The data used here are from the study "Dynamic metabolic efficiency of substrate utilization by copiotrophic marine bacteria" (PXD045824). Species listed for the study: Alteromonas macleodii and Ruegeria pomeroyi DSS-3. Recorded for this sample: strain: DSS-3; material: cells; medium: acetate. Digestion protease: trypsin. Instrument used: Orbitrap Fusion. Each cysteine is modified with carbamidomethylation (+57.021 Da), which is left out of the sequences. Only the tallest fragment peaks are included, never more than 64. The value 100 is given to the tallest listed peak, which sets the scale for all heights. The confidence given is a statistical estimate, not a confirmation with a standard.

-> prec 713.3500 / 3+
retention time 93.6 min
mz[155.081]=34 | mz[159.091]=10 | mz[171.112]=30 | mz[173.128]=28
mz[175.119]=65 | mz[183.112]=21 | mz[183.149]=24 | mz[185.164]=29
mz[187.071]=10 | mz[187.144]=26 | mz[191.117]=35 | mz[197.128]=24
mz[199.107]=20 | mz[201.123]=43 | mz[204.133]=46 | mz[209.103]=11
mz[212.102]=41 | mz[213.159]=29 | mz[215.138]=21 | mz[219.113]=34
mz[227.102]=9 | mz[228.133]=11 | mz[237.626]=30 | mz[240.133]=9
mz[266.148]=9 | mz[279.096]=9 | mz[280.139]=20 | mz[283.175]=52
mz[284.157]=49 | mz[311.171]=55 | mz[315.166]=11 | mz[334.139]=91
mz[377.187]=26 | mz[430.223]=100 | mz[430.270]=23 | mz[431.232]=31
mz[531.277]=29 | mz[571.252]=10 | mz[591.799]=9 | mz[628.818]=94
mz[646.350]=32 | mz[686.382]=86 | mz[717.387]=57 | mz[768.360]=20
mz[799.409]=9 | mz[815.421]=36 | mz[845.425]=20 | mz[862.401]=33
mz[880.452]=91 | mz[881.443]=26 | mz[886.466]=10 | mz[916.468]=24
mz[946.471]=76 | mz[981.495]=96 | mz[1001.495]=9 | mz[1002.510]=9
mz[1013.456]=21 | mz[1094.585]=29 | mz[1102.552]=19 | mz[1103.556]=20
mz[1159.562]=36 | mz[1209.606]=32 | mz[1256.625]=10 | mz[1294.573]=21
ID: ISTLGMGENSPIASNLTPEGK + a sodium ion in place of a proton (+21.982 Da) (site open)
Assignment confidence: weak, 40%
Other candidates: other, weak, 60%
Precursor neutral mass: 2137.028 Da
Labelled peaks: y2 = 204.133, y4 = 430.223, y5 = 531.277, y8 = 845.425, y9 = 916.468, y15++ = 768.360, y17++ = 862.401, b2 = 201.123, y3-H2O = 315.166, b2-H2O = 183.112, b3-H2O = 284.157, a2 = 173.128